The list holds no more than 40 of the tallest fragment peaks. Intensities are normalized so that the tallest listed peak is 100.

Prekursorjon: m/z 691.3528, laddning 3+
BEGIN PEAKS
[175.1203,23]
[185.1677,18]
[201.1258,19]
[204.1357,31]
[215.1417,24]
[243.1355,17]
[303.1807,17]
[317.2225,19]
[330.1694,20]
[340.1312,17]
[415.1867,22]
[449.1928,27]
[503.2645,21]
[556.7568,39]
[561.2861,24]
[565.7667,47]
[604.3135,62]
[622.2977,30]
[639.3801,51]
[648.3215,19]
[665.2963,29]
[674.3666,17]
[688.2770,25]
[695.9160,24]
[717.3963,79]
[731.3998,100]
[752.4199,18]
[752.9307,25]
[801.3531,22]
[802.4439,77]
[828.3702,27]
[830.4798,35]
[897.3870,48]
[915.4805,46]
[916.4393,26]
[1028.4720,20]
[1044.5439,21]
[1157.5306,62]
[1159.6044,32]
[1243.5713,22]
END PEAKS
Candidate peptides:
* DHSPDLYSLELAGLDEIGK (prob. 0.99)
Modifications: none; Mass error: +12.3 ppm; Species: Homo sapiens; Observed mass: 2071.037 Da; Order taken from the database: D1-S3, P4-L6, S8-L9, D15-E16, G18-K19
Labelled peaks: 204.1357 (y2), 317.2225 (y3), 561.2861 (y5), 674.3666 (y6), 731.3998 (y7), 802.4439 (y8), 1044.5439 (y10), 340.1312 (b3), 665.2963 (b6), 828.3702 (b7), 1028.4720 (b9), 1157.5306 (b10), 752.4199 (y14-NH3(2+)), 897.3870 (b8-H2O), 449.1928 (b8-H2O(2+)), 330.1694 (internal SLE), 415.1867 (internal GLDE)

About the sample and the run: The sample was sourced from Homo sapiens. enzyme=trypsin. MS/MS on Q Exactive, fragmentation by HCD.